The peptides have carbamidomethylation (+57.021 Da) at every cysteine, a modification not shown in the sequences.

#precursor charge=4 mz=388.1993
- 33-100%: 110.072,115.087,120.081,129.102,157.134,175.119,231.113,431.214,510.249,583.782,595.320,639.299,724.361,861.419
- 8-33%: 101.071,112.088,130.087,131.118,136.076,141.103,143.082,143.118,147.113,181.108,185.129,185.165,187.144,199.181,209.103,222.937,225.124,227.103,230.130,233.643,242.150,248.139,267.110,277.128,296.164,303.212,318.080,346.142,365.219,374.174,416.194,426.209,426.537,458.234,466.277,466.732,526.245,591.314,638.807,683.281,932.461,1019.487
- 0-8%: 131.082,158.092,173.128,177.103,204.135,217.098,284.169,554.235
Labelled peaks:
175.119  y1 +R
303.212  y2 +K
466.277  y3 +Y
233.643  y3++
595.320  y4 +E
724.361  y5 +E
861.419  y6 +H
431.214  y6++
932.461  y7 +A
466.732  y7++
1019.487  y8 +S
510.249  y8++
583.782  y9++ +F
143.082  b2 +AA
158.092  y1-NH3
638.807  y10-H2O++
639.299  y10-NH3++
115.087  a2
157.134  internal AI-CO
181.108  internal AH-CO
185.129  internal AI
209.103  internal AH
242.150  internal IQ
267.110  internal HE
101.071  imm Q
110.072  imm H
112.088  imm R-NH3
120.081  imm F
136.076  imm Y
Shortlist:
* AAIQFSAHEEYKR: confident, 99%
Molecular formula: C69H104N20O21
Explained intensity: 69%
Species: Homo sapiens
Precursor neutral mass: 1548.768 Da

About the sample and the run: The analysed material came from Homo sapiens. Conditions of this sample: material: liver tissue; method: LC-MS/MS, Q Exactive HF. Fragmentation by HCD.